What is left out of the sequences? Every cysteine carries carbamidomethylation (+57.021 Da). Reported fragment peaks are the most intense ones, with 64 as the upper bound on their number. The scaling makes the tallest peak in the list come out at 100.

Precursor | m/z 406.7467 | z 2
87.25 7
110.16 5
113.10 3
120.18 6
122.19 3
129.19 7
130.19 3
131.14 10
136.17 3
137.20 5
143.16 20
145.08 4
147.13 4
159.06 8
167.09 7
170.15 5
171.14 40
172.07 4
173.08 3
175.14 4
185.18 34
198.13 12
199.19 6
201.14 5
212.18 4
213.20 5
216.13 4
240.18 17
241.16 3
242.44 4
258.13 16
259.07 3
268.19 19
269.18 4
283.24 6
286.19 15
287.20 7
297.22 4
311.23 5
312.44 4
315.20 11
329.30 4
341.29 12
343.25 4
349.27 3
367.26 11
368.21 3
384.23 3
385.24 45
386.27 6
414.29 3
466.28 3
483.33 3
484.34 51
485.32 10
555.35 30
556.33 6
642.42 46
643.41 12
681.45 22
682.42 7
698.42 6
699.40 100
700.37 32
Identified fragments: 185.18 y1 +R[Label:13C(6)15N(4)] | 286.19 y2 +T | 385.24 y3 +V | 484.34 y4 +V | 555.35 y5 +A | 642.42 y6 +S | 699.40 y7 +G | 171.14 b2 +LG | 258.13 b3 +S | 329.30 b4 +A | 167.09 y1-18 | 268.19 y2-18 | 367.26 y3-18 | 466.28 y4-18 | 681.45 y7-18 | 341.29 y7-18(2+) | 240.18 b3-18 | 311.23 b4-18 | 143.16 a2 | 386.27 y3+i | 485.32 y4+i | 556.33 y5+i | 643.41 y6+i | 700.37 y7+i
Putative IDs:
- LGSAVVTR[Label:13C(6)15N(4)], high, 99%
Calculated mass: 811.4791 Da
Precursor error: -0.3 ppm
Intensity explained: 74%
Cleavages seen: 7 of 7
Protein match: Delta-1-pyrroline-5-carboxylate synthase (ALDH18A1, P54886)
Taxon: Homo sapiens
Neutral mass: 811.479 Da

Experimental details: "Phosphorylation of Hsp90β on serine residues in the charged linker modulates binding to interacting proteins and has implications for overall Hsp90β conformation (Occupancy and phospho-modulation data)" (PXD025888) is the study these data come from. Sample organism: Homo sapiens. What were the spectra measured on? Orbitrap Fusion. The fragment scans are low resolution (about ±0.5 m/z).